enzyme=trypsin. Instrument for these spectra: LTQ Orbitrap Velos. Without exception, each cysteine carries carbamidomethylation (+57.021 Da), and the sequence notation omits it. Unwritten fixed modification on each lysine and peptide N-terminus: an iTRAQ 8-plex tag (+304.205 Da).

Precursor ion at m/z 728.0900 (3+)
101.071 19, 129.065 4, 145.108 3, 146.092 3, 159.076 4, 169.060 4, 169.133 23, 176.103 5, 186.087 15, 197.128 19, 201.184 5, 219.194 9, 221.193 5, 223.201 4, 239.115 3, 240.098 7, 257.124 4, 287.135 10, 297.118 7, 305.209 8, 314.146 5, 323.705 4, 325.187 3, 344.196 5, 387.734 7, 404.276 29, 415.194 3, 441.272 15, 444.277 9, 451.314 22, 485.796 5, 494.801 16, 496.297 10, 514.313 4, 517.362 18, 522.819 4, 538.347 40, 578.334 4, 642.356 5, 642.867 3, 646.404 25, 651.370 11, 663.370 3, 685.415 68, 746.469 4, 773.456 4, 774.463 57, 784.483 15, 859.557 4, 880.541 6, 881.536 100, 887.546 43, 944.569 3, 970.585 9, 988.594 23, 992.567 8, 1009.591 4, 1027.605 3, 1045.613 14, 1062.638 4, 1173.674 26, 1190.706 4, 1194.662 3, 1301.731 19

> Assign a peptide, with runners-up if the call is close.
VLEQLTGQQPVFSK (very strong)

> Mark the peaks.
| m/z | ion |
|---|---|
| 881.536 | y5 |
| 685.415 | y3 |
| 774.463 | b4 |
| 887.546 | b5 |
| 538.347 | y2 |
| 404.276 | b1 |
| 1173.674 | b8 |
| 646.404 | b3 |
| 169.133 | PV-28 internal |
| 988.594 | b6 |
| 451.314 | y1 |
| 1301.731 | b9 |
| 101.071 | imm(Q) |
| 197.128 | PV internal |
| 517.362 | b2 |
| 186.087 | GQ internal |
| 784.483 | y4 |
| 441.272 | y5^2+ |
| 1045.613 | b7 |
| 496.297 | y6-18^2+ |
| 287.135 | TGQ internal |
| 970.585 | b6-18 |
| 305.209 | whole tag |
| 992.567 | y6-17 |
| 344.196 | PVF internal |
| 314.146 | GQQ internal |
| 859.557 | a5 |
| 257.124 | QQ internal |
| 159.076 | TG internal |
| 1009.591 | y6 |
| 746.469 | a4 |
| 325.187 | QPV internal |
| 1194.662 | y8 |
| 415.194 | TGQQ internal |
| 1027.605 | b7-18 |